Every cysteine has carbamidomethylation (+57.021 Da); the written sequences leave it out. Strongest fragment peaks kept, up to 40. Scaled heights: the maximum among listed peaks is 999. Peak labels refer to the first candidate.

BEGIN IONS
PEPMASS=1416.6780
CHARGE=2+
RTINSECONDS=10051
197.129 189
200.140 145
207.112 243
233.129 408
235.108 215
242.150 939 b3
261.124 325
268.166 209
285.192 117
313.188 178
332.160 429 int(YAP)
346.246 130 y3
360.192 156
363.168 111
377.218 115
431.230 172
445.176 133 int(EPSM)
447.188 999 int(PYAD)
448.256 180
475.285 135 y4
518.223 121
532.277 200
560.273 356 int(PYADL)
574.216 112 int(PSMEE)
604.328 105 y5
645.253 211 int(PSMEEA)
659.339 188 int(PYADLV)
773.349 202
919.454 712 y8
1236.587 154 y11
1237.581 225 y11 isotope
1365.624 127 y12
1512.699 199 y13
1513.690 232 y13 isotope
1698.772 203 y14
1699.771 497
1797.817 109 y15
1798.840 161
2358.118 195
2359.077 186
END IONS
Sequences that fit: {"GLAYAPYADLVWFETSEPSMEEAKK": 0.90}
Mods: none
Chemical formula: C130H190N28O41S
Mass error: +1.8 ppm
Explained intensity: 57%
Cleavages seen: 10 of 24
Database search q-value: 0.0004
Precursor neutral mass: 2831.341 Da

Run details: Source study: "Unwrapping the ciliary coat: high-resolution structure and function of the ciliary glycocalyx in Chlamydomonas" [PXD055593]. Material from Chlamydomonas reinhardtii was analysed. Sample conditions: strain: M32; genotype: wild type; material: isolated cilia. Enzyme used for proteolysis: trypsin. Fragmentation by HCD; spectra measured on Q Exactive HF.